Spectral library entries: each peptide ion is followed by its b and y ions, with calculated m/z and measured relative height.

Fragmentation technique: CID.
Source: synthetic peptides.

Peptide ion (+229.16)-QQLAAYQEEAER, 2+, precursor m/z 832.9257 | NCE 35
    (304.162 : 2) "y2"
    (358.229 : 58) "b1"
    (375.199 : 40) "y3"
    (486.287 : 82) "b2"
    (504.241 : 42) "y4"
    (599.371 : 74) "b3"
    (633.284 : 12) "y5"
    (670.409 : 86) "b4"
    (741.446 : 100) "b5"
    (761.342 : 23) "y6"
    (904.509 : 58) "b6"
    (924.406 : 47) "y7"
    (995.443 : 65) "y8"
    (1032.568 : 44) "b7"
    (1066.480 : 100) "y9"
    (1161.610 : 47) "b8"
    (1179.564 : 63) "y10"
    (1290.653 : 74) "b9"
    (1307.623 : 70) "y11"
    (1361.690 : 18) "b10"
    (1490.732 : 79) "b11"

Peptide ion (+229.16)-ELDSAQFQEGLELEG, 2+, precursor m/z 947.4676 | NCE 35
    (318.166 : 12) "y3"
    (359.213 : 8) "b1"
    (447.209 : 15) "y4"
    (472.297 : 15) "b2"
    (560.293 : 4) "y5"
    (587.324 : 12) "b3"
    (617.314 : 15) "y6"
    (674.356 : 19) "b4"
    (745.393 : 27) "b5"
    (746.357 : 38) "y7"
    (873.452 : 100) "b6"
    (874.415 : 81) "y8"
    (1020.520 : 65) "b7"
    (1021.484 : 88) "y9"
    (1148.578 : 69) "b8"
    (1149.542 : 69) "y10"
    (1220.579 : 4) "y11"
    (1277.621 : 65) "b9"
    (1334.643 : 12) "b10"
    (1422.638 : 4) "y13"
    (1447.727 : 69) "b11"
    (1576.769 : 31) "b12"

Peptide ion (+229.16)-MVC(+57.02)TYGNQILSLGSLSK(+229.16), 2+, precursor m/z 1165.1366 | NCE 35
    (361.211 : 13) "b1"
    (376.276 : 12) "y1"
    (460.279 : 20) "b2"
    (463.308 : 29) "y2"
    (573.868 : 1) "y9^2"
    (576.392 : 14) "y3"
    (620.310 : 26) "b3"
    (663.424 : 18) "y4"
    (694.919 : 2) "y11^2"
    (720.445 : 92) "y5"
    (721.357 : 45) "b4"
    (723.430 : 2) "y12^2"
    (833.529 : 49) "y6"
    (855.485 : 5) "y14^2"
    (884.421 : 39) "b5"
    (920.561 : 100) "y7"
    (941.442 : 20) "b6"
    (985.035 : 5) "y16^2"
    (1033.646 : 82) "y8"
    (1055.485 : 33) "b7"
    (1146.729 : 46) "y9"
    (1183.544 : 49) "b8"
    (1274.788 : 20) "y10"
    (1296.628 : 69) "b9"
    (1388.831 : 11) "y11"
    (1409.712 : 63) "b10"
    (1445.853 : 47) "y12"
    (1496.744 : 30) "b11"
    (1608.916 : 21) "y13"
    (1609.828 : 23) "b12"
    (1666.849 : 11) "b13"
    (1709.964 : 14) "y14"
    (1753.881 : 10) "b14"
    (1866.965 : 5) "b15"
    (1869.994 : 20) "y15"
    (1953.998 : 9) "b16"
    (1969.063 : 10) "y16"

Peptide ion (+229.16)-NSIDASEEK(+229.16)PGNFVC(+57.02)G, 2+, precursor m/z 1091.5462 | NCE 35
    (344.213 : 6) "b1"
    (431.245 : 12) "b2"
    (544.329 : 12) "b3"
    (659.356 : 94) "b4"
    (716.888 : 27) "b9^2"
    (730.393 : 15) "b5"
    (750.324 : 41) "y7"
    (765.414 : 3) "b10^2"
    (793.925 : 5) "b11^2"
    (817.425 : 10) "b6"
    (850.946 : 52) "b12^2"
    (924.481 : 77) "b13^2"
    (946.468 : 23) "b7"
    (974.015 : 100) "b14^2"
    (1054.030 : 32) "b15^2"
    (1075.510 : 22) "b8"
    (1107.582 : 24) "y8"
    (1236.624 : 16) "y9"
    (1365.667 : 9) "y10"
    (1432.768 : 62) "b9"
    (1452.699 : 13) "y11"
    (1523.736 : 56) "y12"
    (1586.843 : 1) "b11"
    (1638.763 : 12) "y13"
    (1700.885 : 2) "b12"
    (1751.847 : 3) "y14"
    (1838.879 : 5) "y15"

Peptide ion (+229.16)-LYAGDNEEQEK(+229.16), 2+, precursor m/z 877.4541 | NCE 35
    (343.254 : 27) "b1"
    (376.276 : 22) "y1"
    (505.318 : 14) "y2"
    (506.318 : 36) "b2"
    (577.355 : 23) "b3"
    (633.377 : 26) "y3"
    (634.376 : 14) "b4"
    (706.331 : 2) "y10^2"
    (749.403 : 100) "b5"
    (762.419 : 25) "y4"
    (863.446 : 5) "b6"
    (891.462 : 9) "y5"
    (992.489 : 18) "b7"
    (1005.505 : 96) "y6"
    (1120.532 : 10) "y7"
    (1121.531 : 28) "b8"
    (1177.553 : 41) "y8"
    (1248.591 : 34) "y9"
    (1249.590 : 26) "b9"
    (1378.632 : 20) "b10"
    (1411.654 : 40) "y10"

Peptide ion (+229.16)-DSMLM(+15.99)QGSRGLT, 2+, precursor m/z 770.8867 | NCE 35
    (345.197 : 54) "b1"
    (432.229 : 9) "b2"
    (433.213 : 1) "y8^2"
    (446.272 : 4) "y4"
    (533.304 : 3) "y5"
    (555.276 : 1) "y10^2"
    (563.270 : 15) "b3"
    (590.326 : 11) "y6"
    (598.792 : 3) "y11^2"
    (626.305 : 29) "b9^2"
    (654.816 : 19) "b10^2"
    (676.354 : 32) "b4"
    (711.358 : 100) "b11^2"
    (718.384 : 12) "y7"
    (823.389 : 9) "b5"
    (865.420 : 7) "y8"
    (951.448 : 8) "b6"
    (978.504 : 7) "y9"
    (1008.469 : 6) "b7"
    (1095.501 : 4) "b8"
    (1109.544 : 5) "y10"
    (1196.576 : 37) "y11"

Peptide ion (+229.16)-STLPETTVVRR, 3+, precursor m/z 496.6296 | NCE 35
    (175.119 : 19) "y1"
    (215.648 : 1) "y3^2"
    (265.182 : 4) "y4^2"
    (315.706 : 6) "y5^2"
    (317.202 : 3) "b1"
    (331.220 : 4) "y2"
    (366.230 : 100) "y6^2"
    (418.250 : 12) "b2"
    (430.288 : 16) "y3"
    (479.277 : 18) "y8^2"
    (529.357 : 10) "y4"
    (531.334 : 61) "b3"
    (535.819 : 2) "y9^2"
    (586.343 : 4) "y10^2"
    (630.405 : 13) "y5"
    (657.385 : 74) "b10^2"
    (731.452 : 4) "y6"
    (757.429 : 46) "b5"
    (858.477 : 3) "b6"
    (860.495 : 1) "y7"
    (957.548 : 2) "y8"
    (959.525 : 3) "b7"
    (1058.593 : 2) "b8"
    (1157.661 : 2) "b9"